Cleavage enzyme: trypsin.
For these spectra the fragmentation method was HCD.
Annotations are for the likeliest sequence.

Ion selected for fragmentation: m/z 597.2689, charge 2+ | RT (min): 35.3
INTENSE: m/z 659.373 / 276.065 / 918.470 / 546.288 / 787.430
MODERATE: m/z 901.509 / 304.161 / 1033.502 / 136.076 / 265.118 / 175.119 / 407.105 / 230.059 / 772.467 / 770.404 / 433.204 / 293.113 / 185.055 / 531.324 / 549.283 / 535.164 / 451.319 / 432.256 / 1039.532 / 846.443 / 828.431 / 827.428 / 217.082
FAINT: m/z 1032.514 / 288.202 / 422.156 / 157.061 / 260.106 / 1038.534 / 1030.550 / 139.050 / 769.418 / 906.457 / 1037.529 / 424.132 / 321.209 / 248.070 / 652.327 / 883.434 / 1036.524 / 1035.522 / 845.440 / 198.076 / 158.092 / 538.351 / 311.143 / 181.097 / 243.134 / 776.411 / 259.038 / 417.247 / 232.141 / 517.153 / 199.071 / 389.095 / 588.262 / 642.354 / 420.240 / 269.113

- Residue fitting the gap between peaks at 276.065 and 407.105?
  Subtraction gives 131.040, which matches the residue mass of methionine (M) (131.040).

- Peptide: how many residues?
  9 residues in total.

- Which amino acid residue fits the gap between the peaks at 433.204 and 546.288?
  The gap amounts to 113.084; the matching residue is leucine or isoleucine (L/I) at residue mass 113.084.

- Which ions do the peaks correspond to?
  158.092 -> y1-NH3; 175.119 -> y1; 243.134 -> int(LE); 248.070 -> a2; 260.106 -> int(MQ); 276.065 -> b2; 304.161 -> y2; 389.095 -> b3-H2O; 407.105 -> b3; 433.204 -> y3; 517.153 -> b4-H2O; 535.164 -> b4; 546.288 -> y4; 588.262 -> prec-H2O++; 659.373 -> y5; 769.418 -> y6-H2O; 770.404 -> y6-NH3; 787.430 -> y6; 918.470 -> y7; 1033.502 -> y8

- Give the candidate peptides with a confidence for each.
  C(cam)DMQILEER
Est. probability: 0.99

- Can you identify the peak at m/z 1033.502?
  At m/z 1033.502: y8, corresponding to the last 8 residues (DMQILEER), charge 1+.

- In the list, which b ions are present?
  b2, b3 and b4.

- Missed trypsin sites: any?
  No site was missed.

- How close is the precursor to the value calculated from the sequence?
  Error +1.3 ppm vs. calculated m/z 597.2681.